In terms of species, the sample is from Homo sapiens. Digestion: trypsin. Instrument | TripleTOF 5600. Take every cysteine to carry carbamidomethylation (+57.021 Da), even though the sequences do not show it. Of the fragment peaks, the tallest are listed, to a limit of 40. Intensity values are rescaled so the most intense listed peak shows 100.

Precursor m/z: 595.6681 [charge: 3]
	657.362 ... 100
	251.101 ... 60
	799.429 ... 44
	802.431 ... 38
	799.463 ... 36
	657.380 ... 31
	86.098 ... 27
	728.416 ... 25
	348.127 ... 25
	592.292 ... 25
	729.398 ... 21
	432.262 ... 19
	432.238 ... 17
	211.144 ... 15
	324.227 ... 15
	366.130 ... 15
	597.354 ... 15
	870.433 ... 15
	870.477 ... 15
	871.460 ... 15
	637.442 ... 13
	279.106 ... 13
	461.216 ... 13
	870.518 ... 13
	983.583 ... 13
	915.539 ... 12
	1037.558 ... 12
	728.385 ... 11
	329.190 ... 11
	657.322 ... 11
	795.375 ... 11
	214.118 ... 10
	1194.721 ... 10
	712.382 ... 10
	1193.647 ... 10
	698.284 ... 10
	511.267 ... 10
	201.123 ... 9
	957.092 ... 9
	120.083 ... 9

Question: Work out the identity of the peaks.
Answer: 432.238 y(4); 657.362 y(6); 728.385 y(7); 799.429 y(8); 870.477 y(9); 597.354 y(12)++; 366.130 b(3); 592.292 b(5); 802.431 b(7); 251.101 a(2); 201.123 SL internal; 211.144 LP internal; 214.118 AAA internal; 324.227 LLP internal; 86.098 L/I immonium

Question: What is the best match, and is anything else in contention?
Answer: DYSLLPLLAAAPQVGEK, very high, 99%

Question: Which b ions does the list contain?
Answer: b3, b5 and b7.